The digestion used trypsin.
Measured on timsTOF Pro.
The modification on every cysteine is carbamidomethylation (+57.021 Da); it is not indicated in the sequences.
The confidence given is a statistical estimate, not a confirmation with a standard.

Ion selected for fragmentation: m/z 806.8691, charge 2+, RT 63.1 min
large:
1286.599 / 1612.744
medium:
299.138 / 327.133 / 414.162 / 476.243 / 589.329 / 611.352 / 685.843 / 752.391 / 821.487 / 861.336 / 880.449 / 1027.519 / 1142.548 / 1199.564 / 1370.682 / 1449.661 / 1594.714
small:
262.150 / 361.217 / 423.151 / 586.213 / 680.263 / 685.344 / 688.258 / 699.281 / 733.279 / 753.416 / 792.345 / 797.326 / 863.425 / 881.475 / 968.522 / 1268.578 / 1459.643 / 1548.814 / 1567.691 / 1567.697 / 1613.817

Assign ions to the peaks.
262.150 [y2] | 299.138 [a2] | 327.133 [b2] | 361.217 [y3] | 414.162 [b3] | 423.151 [internal-YSGD] | 476.243 [y4] | 586.213 [b5] | 589.329 [y5] | 733.279 [b6] | 752.391 [y6] | 861.336 [b7] | 863.425 [y7-NH3] | 880.449 [y7] | 1027.519 [y8] | 1142.548 [y9] | 1199.564 [y10] | 1268.578 [y11-H2O] | 1286.599 [y11] | 1449.661 [y12]

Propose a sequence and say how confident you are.
YYSGDFQYLDVSR - confident

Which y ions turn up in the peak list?
y2, y3, y4, y5, y6, y7, y8, y9, y10, y11 and y12.

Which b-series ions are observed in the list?
b2, b3, b5, b6 and b7.

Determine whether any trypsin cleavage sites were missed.
Missed sites: 0.

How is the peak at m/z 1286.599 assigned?
m/z 1286.599 is labelled y11, which refers to the last 11 residues (SGDFQYLDVSR), charge 1+.